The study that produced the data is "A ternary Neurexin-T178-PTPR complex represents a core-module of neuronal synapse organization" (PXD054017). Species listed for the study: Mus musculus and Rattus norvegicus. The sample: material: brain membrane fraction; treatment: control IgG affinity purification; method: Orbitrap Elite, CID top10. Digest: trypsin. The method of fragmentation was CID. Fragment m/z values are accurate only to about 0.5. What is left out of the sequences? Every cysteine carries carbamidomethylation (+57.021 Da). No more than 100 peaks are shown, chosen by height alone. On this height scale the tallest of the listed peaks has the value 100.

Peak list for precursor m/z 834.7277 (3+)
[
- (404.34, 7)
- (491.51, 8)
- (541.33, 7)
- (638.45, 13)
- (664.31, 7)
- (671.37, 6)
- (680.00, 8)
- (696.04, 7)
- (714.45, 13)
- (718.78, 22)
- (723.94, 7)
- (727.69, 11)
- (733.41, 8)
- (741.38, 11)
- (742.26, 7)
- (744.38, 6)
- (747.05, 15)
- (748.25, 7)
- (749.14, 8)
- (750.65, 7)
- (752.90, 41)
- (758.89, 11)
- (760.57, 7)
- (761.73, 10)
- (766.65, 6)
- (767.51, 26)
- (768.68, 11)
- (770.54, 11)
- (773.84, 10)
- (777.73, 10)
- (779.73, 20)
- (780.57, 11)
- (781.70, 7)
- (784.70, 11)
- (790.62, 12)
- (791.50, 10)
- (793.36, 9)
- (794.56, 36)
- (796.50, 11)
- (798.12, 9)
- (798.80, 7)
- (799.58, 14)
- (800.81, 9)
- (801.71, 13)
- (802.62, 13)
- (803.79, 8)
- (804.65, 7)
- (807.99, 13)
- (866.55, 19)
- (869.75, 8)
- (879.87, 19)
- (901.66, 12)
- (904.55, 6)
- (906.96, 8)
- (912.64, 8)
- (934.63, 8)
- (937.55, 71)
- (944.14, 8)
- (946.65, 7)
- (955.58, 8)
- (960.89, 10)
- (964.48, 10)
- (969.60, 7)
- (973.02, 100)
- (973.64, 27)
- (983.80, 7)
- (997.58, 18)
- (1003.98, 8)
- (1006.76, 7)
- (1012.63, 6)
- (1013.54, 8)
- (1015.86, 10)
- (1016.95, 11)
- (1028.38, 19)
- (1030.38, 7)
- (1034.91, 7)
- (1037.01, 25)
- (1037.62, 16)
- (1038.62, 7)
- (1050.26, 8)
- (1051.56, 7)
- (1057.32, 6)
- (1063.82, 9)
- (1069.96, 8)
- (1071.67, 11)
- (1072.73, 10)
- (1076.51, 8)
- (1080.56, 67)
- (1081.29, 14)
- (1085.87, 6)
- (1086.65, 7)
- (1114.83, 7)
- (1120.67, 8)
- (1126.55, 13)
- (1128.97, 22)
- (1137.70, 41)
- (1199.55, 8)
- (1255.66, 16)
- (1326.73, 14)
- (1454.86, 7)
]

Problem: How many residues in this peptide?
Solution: Length: 23 residues.

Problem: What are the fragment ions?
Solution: y3 = 404.34, y13^2 = 714.45, b7 = 744.38, y21-H2O^3 = 752.90, y16^2 = 879.87, y8 = 934.63, y17^2 = 937.55, y18^2 = 973.02, y19^2 = 1037.01, b20^2 = 1050.26, y20^2 = 1080.56, y21^2 = 1137.70, y12 = 1326.73

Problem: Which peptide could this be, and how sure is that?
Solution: DLNSQADSLMTSSAFDTSQVKEK [secure]

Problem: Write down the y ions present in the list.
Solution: y3, y8, y12, y13, y16, y17, y18, y19, y20 and y21.